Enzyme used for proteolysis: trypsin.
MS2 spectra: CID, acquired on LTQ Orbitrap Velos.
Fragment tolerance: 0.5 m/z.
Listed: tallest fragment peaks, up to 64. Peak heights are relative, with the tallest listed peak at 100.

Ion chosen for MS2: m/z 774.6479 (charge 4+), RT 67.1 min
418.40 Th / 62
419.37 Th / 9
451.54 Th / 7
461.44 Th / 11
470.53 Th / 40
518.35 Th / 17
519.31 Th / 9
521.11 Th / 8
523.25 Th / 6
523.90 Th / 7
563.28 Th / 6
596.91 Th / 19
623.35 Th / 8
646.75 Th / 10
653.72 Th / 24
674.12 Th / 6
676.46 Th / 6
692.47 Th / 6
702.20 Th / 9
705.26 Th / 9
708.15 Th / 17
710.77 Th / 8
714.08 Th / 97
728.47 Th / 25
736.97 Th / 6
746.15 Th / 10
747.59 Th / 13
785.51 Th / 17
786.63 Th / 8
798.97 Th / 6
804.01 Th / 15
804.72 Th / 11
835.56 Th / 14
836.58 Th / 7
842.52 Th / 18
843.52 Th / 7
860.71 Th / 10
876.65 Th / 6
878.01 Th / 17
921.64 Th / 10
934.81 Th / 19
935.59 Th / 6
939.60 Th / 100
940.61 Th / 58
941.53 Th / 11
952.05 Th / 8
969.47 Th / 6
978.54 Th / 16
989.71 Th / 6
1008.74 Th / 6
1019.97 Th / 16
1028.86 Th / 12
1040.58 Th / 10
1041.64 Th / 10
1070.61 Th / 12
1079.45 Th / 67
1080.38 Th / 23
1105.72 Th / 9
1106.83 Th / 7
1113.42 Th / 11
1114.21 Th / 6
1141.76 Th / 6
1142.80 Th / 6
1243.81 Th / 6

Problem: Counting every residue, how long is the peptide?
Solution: 27 amino acid residues.

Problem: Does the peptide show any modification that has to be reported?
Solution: Yes (an iTRAQ 8-plex tag on the N-terminus).

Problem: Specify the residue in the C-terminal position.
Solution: Residue: arginine (R).

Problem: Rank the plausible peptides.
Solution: (itraq8)-RTGTDPIFIDADFNSTTPGGPIGGQTR (confident)

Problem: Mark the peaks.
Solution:
  518.35 y5
  728.47 y7
  785.51 y8
  842.52 y9
  939.60 y10
  470.53 y10^2
  1040.58 y11
  1141.76 y12
  835.56 b5
  418.40 b5^2
  596.91 b8^2
  653.72 b9^2
  804.01 b12^2
  934.81 b14^2
  1028.86 b16^2
  1079.45 b17^2
  921.64 y10-H2O
  692.47 a4
  461.44 b1 or y4
  786.63 y8 M+1
  836.58 b5 M+1
  843.52 y9 M+1
  940.61 y10 M+1

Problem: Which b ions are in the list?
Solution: b5, b8, b9, b12, b14, b16 and b17.

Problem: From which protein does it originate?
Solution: Surfeit locus protein 1 (Surf1, Q9QXU2, Rattus norvegicus), residues 244 to 270; number of other genes with the same peptide: 1.

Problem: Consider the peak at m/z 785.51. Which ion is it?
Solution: m/z 785.51 is labelled y8, which refers to the last 8 residues (GPIGGQTR), charge 1+.

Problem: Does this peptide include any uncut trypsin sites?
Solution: The enzyme failed to cut after R1, giving a count of 1.